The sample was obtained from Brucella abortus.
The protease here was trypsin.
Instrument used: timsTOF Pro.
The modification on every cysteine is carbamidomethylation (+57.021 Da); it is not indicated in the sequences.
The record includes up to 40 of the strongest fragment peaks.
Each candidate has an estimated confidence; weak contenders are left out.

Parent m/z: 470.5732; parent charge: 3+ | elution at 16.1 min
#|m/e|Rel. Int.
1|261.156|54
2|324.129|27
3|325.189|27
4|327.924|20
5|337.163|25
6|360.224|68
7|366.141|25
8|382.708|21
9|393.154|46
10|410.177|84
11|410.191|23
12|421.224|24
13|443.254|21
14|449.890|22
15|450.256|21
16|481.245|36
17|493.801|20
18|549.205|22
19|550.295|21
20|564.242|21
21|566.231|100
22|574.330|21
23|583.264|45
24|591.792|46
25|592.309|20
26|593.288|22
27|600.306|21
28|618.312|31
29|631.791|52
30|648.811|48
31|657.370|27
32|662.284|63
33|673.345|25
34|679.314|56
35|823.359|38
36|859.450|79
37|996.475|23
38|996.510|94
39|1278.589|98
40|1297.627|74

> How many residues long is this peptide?
Its length is 13 residues.

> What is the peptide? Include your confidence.
LNDAHQIEEVGGK
Chance of being right: 99%

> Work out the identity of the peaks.
261.156 (y3) | 324.129 (internal DAH) | 337.163 (internal AHQ) | 360.224 (y4) | 421.224 (y8-H2O++) | 591.792 (y11++) | 600.306 (y6-H2O) | 618.312 (y6) | 648.811 (y12++) | 662.284 (b6-NH3) | 679.314 (b6) | 859.450 (y8) | 996.510 (y9)

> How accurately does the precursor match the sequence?
The theoretical m/z is 470.5722, which gives an error of +2.2 ppm.

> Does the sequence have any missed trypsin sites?
No missed cleavages.

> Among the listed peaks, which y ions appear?
y3, y4, y6, y8, y9, y11 and y12.

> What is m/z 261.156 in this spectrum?
The signal at m/z 261.156 corresponds to y3, namely the last 3 residues (GGK), charge 1+.